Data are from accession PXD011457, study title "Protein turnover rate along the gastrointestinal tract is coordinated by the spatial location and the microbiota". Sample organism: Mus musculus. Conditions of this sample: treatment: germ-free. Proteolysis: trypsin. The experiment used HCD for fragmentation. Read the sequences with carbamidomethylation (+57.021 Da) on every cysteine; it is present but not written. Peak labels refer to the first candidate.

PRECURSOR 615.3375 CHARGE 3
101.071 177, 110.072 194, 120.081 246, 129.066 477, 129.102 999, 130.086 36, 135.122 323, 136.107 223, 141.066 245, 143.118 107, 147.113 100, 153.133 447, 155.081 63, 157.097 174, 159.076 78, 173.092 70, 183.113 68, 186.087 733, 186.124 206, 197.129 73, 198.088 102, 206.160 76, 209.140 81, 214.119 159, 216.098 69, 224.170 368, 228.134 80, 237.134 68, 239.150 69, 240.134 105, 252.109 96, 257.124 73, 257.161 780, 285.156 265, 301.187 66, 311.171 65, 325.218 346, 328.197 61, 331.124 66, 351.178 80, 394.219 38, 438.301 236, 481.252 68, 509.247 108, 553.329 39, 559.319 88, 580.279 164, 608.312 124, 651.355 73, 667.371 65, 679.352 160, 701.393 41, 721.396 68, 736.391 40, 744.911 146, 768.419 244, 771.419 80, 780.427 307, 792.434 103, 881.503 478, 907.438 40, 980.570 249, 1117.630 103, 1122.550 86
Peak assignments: 153.133 (y1 +K(+6.02)), 224.170 (y2 +A), 325.218 (y3 +T), 438.301 (y4 +L), 553.329 (y5 +D), 667.371 (y6 +N), 768.419 (y7 +T), 881.503 (y8 +L), 980.570 (y9 +V), 1117.630 (y10 +H), 559.319 (y10²⁺), 701.393 (y13²⁺ +GLN), 744.911 (y14²⁺ +S), 780.427 (y15²⁺ +A), 129.066 (b2 +AG), 186.087 (b3 +G), 285.156 (b4 +V), 135.122 (y1-H2O), 136.107 (y1-NH3), 206.160 (y2-H2O), 736.391 (y14-NH3²⁺), 771.419 (y15-H2O²⁺), 101.071 (a2), 257.161 (a4), 129.102 (int. GV-CO), 141.066 (int. AS-H2O), 155.081 (int. TA-H2O), 157.097 (int. GV), 159.076 (int. AS), 173.092 (int. TA), 198.088 (int. TN-H2O), 209.140 (int. HV-CO), 214.119 (int. GGV), 216.098 (int. TN), 228.134 (int. LN), 237.134 (int. HV), 252.109 (int. NH), 331.124 (int. TND), 351.178 (int. NHV), 110.072 (imm(H))
Peptide call: AGGVASGLNHVLTNDLTAK(+6.02)
How sure: secure, 99%
Could also be: none
PTMs: a heavy SILAC label on K19
Formula: C72[13C]6H132N24O27
Theoretical neutral mass: 1842.9895 Da
Precursor error: +0.6 ppm
Share of listed intensity explained: 80%
Backbone bonds with an ion: 15 of 18
Protein match: Scinderin (Scin, Q60604)
Protein's organism: Mus musculus